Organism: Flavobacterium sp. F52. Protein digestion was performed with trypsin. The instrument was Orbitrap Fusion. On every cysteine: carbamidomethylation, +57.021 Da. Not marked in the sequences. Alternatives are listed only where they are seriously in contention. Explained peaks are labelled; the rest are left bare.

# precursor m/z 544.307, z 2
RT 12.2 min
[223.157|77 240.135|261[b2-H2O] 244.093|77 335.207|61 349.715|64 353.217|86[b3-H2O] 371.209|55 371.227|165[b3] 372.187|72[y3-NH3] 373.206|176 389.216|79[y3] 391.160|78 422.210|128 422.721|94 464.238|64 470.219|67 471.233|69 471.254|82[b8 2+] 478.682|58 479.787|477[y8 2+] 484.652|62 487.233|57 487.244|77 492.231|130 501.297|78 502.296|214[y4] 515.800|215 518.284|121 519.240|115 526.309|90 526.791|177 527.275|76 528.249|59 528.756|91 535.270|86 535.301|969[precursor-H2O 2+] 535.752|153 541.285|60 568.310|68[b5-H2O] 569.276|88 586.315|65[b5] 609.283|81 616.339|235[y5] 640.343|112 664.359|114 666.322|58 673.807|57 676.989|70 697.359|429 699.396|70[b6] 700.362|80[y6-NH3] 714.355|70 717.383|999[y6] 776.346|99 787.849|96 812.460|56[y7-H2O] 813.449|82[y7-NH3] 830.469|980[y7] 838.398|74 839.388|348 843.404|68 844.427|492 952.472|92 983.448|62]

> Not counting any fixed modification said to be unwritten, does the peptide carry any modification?
Negative.

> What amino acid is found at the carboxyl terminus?
K, that is, lysine.

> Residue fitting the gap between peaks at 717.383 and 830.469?
Peak-to-peak difference 113.086; matches leucine or isoleucine (L/I), residue mass 113.084.

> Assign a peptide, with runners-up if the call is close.
1. EKLTNLQNK (confidence 99%)

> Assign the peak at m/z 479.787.
The peak at m/z 479.787 is assigned to y8 2+, which represents the last 8 residues (KLTNLQNK), charge 2+.

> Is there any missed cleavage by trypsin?
The enzyme failed to cut after K2, giving a count of 1.